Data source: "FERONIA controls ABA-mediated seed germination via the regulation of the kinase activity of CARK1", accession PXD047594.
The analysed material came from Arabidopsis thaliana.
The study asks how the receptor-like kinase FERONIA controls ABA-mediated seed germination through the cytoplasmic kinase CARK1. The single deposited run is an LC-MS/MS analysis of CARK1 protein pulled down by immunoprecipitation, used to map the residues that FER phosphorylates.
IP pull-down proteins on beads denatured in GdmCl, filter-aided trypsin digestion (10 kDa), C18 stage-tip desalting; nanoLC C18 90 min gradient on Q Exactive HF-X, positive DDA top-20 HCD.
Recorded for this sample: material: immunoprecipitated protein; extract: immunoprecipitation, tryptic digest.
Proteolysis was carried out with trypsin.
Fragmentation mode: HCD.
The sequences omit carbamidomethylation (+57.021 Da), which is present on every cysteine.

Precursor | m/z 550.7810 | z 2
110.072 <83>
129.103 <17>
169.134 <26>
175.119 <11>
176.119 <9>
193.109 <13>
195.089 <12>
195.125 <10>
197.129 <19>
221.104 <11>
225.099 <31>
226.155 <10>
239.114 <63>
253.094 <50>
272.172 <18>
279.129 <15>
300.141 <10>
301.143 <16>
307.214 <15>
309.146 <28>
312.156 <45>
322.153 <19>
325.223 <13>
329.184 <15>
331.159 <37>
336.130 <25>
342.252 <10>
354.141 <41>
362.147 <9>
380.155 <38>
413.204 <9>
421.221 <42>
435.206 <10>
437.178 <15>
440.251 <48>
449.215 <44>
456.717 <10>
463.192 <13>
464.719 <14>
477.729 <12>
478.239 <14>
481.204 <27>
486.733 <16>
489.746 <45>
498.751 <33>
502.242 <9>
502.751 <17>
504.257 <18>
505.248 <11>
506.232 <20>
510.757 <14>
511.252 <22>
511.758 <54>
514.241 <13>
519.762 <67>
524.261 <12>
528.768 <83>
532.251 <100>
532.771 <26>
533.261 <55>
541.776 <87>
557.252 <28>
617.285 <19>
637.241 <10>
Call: unassigned